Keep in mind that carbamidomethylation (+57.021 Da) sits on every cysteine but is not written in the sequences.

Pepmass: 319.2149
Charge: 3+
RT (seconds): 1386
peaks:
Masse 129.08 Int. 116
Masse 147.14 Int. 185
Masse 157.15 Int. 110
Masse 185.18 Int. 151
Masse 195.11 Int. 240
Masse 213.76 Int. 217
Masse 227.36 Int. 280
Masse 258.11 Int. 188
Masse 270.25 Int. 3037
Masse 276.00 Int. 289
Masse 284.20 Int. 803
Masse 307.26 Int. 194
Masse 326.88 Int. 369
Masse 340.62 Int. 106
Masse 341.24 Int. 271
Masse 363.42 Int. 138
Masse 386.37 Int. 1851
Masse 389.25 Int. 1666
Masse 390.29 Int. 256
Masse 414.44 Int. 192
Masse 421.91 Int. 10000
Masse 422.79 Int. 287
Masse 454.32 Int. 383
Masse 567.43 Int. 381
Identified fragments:
* 421.91 = y7++
* 386.37 = y6++
* 389.25 = y3+
* 284.20 = b5++
* 454.32 = b4+
* 567.43 = b5+
* 341.24 = b3+
* 390.29 = y3+ isotope
* 195.11 = y3++
* 147.14 = y1+
* 185.18 = b2+
Interpretation: LARLLLEK [95%]
Modified residues: none; Chemical formula: C44H82N12O11; Theoretical neutral mass: 954.6226 Da; Precursor mass error: +0.3 ppm; Explained intensity: 75%; Observed mass: 954.623 Da

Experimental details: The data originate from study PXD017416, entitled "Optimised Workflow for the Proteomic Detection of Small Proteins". Sample species: Bacillus subtilis subsp. subtilis str. 168. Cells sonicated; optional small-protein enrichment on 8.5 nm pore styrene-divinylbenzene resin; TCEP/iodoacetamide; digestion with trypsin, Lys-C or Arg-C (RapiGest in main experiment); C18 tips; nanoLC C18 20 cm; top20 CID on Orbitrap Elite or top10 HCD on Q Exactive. The enzyme used for digestion was trypsin. Fragmentation type: CID. Expect fragment mass errors of up to 0.5 m/z.